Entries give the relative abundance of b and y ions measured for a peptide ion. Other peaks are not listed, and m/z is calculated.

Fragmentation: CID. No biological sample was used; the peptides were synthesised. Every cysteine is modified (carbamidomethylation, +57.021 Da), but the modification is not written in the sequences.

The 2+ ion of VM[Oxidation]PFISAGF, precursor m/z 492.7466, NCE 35
166.086[0.394] [y_1]
223.108[0.197] [y_2]
247.111[0.028] [b_2]
294.145[0.096] [y_3]
344.164[0.095] [b_3]
381.177[0.746] [y_4]
604.316[1.000] [b_5]
641.329[0.011] [y_6]
691.348[0.144] [b_6]
738.382[0.017] [y_7]
762.385[0.186] [b_7]
819.407[0.586] [b_8]
885.417[0.007] [y_8]

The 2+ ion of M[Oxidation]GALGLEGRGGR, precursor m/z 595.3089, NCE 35
175.119[0.053] [y_1]
205.064[0.264] [b_2]
232.140[0.029] [y_2]
276.101[0.294] [b_3]
289.162[0.214] [y_3]
316.167[0.031] [y_6 2+]
372.709[0.037] [y_7 2+]
389.185[0.084] [b_4]
401.220[0.077] [y_8 2+]
445.263[0.033] [y_4]
446.207[0.082] [b_5]
451.232[0.040] [b_9 2+]
457.762[0.168] [y_9 2+]
479.742[0.023] [b_10 2+]
493.281[0.369] [y_10 2+]
502.284[1.000] [y_5]
508.253[0.062] [b_11 2+]
521.791[0.206] [y_11 2+]
559.291[0.134] [b_6]
631.327[0.152] [y_6]
688.333[0.200] [b_7]
744.411[0.078] [y_7]
745.355[0.041] [b_8]
801.433[0.197] [y_8]
901.456[0.152] [b_9]
914.517[0.110] [y_9]
958.477[0.030] [b_10]
985.554[0.011] [y_10]
1015.499[0.176] [b_11]
1042.575[0.031] [y_11]

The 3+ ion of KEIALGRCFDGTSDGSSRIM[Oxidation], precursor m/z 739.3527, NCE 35
218.123[0.001] [y_3 2+]
258.145[0.043] [b_2]
278.179[0.011] [b_5 2+]
279.137[0.015] [y_2]
305.155[0.005] [y_5 2+]
371.229[0.068] [b_3]
391.179[0.014] [y_7 2+]
435.238[0.030] [y_3]
442.266[0.070] [b_4]
464.755[0.014] [b_8 2+]
485.219[0.026] [y_9 2+]
522.270[0.067] [y_4]
538.289[0.070] [b_9 2+]
555.350[0.138] [b_5]
571.243[0.022] [y_11 2+]
595.803[0.452] [b_10 2+]
609.302[0.088] [y_5]
612.372[0.035] [b_6]
624.314[0.091] [b_11 2+]
644.777[0.034] [y_12 2+]
666.324[0.557] [y_6]
674.838[0.222] [b_12 2+]
718.354[0.690] [b_13 2+]
724.793[0.092] [y_13 2+]
768.473[0.037] [b_7]
775.867[0.482] [b_14 2+]
781.351[0.173] [y_7]
802.843[0.028] [y_14 2+]
804.378[0.100] [b_15 2+]
831.354[0.487] [y_15 2+]
847.894[0.049] [b_16 2+]
868.383[0.245] [y_8]
887.896[0.356] [y_16 2+]
891.410[0.111] [b_17 2+]
923.415[0.542] [y_17 2+]
928.503[0.009] [b_8]
969.431[0.103] [y_9]
969.460[0.103] [b_18 2+]
979.957[0.939] [y_18 2+]
1026.002[0.084] [b_19 2+]
1026.452[0.519] [y_10]
1044.478[1.000] [y_19 2+]
1075.572[0.016] [b_9]
1141.479[0.047] [y_11]
1190.599[0.024] [b_10]
1247.620[0.013] [b_11]
1288.547[0.007] [y_12]
1348.668[0.028] [b_12]
1435.700[0.001] [b_13]
1448.578[0.006] [y_13]
1550.727[0.002] [b_14]
1774.785[0.001] [y_16]
1781.812[0.001] [b_17]

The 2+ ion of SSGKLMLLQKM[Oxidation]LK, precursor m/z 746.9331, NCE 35
260.197[0.139] [y_2]
359.202[0.115] [b_7 2+]
360.188[0.161] [b_4]
407.232[0.407] [y_3]
445.281[0.132] [y_7 2+]
473.272[0.688] [b_5]
535.327[0.604] [y_4]
567.343[0.223] [y_9 2+]
604.312[0.642] [b_6]
617.338[0.283] [b_11 2+]
631.390[0.371] [y_10 2+]
659.901[0.888] [y_11 2+]
663.386[0.633] [y_5]
673.880[0.581] [b_12 2+]
703.417[0.602] [y_12 2+]
717.396[1.000] [b_7]
776.470[0.818] [y_6]
830.480[0.498] [b_8]
889.554[0.681] [y_7]
958.539[0.373] [b_9]
1020.594[0.961] [y_8]
1086.634[0.579] [b_10]
1133.678[0.656] [y_9]
1233.669[0.158] [b_11]
1261.773[0.014] [y_10]
1318.795[0.121] [y_11]
1346.753[0.194] [b_12]

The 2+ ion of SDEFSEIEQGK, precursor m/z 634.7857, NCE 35
203.066[0.084] [b_2]
204.134[0.073] [y_2]
287.663[0.006] [y_5 2+]
332.109[0.336] [b_3]
332.193[0.336] [y_3]
352.185[0.004] [y_6 2+]
395.701[0.010] [y_7 2+]
461.235[0.557] [y_4]
469.235[0.033] [y_8 2+]
479.177[0.208] [b_4]
533.756[0.208] [y_9 2+]
566.209[0.227] [b_5]
574.320[0.860] [y_5]
591.270[0.066] [y_10 2+]
695.252[0.260] [b_6]
703.362[0.425] [y_6]
790.394[1.000] [y_7]
808.336[0.263] [b_7]
937.379[0.687] [b_8]
937.463[0.687] [y_8]
1065.437[0.186] [b_9]
1066.505[0.155] [y_9]
1122.459[0.039] [b_10]
1181.532[0.003] [y_10]

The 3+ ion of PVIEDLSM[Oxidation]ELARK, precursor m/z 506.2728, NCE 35
147.113[0.001] [y_1]
197.128[0.069] [b_2]
244.171[0.004] [y_4 2+]
303.214[0.005] [y_2]
308.692[0.002] [y_5 2+]
310.213[0.016] [b_3]
374.251[0.023] [y_3]
382.210[0.015] [y_6 2+]
425.726[0.027] [y_7 2+]
439.255[0.014] [b_4]
482.268[0.104] [y_8 2+]
487.335[0.037] [y_4]
539.782[0.033] [y_9 2+]
554.282[0.043] [b_5]
604.303[0.127] [y_10 2+]
616.378[0.022] [y_5]
660.845[1.000] [y_11 2+]
667.366[0.017] [b_6]
685.853[0.022] [b_12 2+]
710.379[0.203] [y_12 2+]
754.398[0.005] [b_7]
763.413[0.006] [y_6]
850.445[0.005] [y_7]
901.434[0.003] [b_8]
963.529[0.002] [y_8]
1030.476[0.005] [b_9]
1078.556[0.002] [y_9]
1143.560[0.001] [b_10]
1207.599[0.001] [y_10]

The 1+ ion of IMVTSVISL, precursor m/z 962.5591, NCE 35
332.218[0.049] [y_3]
344.200[0.020] [b_3]
431.286[0.033] [y_4]
445.248[0.071] [b_4]
518.318[0.157] [y_5]
532.280[0.135] [b_5]
619.366[0.108] [y_6]
631.348[0.946] [b_6]
718.435[0.181] [y_7]
744.432[1.000] [b_7]
831.464[0.617] [b_8]
849.475[0.044] [y_8]